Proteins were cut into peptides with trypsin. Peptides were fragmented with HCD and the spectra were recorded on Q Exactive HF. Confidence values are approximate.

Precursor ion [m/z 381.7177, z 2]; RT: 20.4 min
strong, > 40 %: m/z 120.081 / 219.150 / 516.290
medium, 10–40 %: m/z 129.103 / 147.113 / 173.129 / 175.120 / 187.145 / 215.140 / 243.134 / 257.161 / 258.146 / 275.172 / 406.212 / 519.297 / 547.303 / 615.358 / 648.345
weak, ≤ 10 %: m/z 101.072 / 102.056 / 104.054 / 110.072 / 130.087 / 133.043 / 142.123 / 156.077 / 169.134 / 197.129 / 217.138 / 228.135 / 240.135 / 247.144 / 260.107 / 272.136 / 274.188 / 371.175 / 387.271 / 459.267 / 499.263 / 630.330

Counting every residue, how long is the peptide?
A total of 7 residues.

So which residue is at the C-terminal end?
Arginine, i.e. R.

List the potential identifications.
FVGGLNR
Assignment confidence: fairly high
Also possible: none found

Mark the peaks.
y5 = 516.290, F immonium = 120.081, a2 = 219.150, y6 = 615.358, y1 = 175.120, b2 = 247.144, y2-NH3 = 272.136, y5-NH3 = 499.263, int. LN = 228.135, y4 = 459.267

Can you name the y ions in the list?
y1, y4, y5 and y6.

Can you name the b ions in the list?
b2.